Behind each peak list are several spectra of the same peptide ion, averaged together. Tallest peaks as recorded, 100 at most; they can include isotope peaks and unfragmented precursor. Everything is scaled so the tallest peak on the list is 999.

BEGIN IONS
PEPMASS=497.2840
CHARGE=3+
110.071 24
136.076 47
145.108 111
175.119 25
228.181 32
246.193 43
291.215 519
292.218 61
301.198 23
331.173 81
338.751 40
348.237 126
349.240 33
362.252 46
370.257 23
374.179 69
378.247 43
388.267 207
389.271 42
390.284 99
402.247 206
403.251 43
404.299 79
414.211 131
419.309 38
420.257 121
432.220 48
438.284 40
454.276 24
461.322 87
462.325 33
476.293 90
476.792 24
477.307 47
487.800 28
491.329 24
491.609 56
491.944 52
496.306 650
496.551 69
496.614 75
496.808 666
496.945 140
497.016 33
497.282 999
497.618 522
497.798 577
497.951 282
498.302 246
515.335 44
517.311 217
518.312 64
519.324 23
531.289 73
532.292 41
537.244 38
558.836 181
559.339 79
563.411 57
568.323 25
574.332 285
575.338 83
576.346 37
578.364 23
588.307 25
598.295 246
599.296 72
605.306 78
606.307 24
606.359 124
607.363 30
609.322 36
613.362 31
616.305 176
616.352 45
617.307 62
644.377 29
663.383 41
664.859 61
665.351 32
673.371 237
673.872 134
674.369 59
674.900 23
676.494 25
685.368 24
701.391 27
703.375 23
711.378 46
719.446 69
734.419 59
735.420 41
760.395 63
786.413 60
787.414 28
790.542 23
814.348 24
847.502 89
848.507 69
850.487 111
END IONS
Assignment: (itraq4)-NDYYNLK(itraq4)K(itraq4)
P(correct): 99%
Could also be: none found
Formula: C60[13C]9H108N15[15N]3O18
Explained intensity: 31%
Cleavages seen: 7 of 7
Residues whose order the peaks leave open: none
Identified fragments: 136.076 immonium Y, 145.108 whole tag, 291.215 y1+, 292.218 y1+ 13C, 338.751 y3++, 374.179 b2+, 477.307 y5++, 491.609 p-NH3+++, 491.944 p-NH3+++ 13C, 497.282 p+++, 497.618 p+++ 13C, 497.951 p+++ 13C2, 537.244 b3+, 558.836 y6++, 559.339 y6++ 13C, 563.411 y2+, 616.352 y7++, 676.494 y3+, 790.542 y4+, 814.348 b5+

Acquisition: Sample: Plasmodium falciparum. Fragmented by HCD.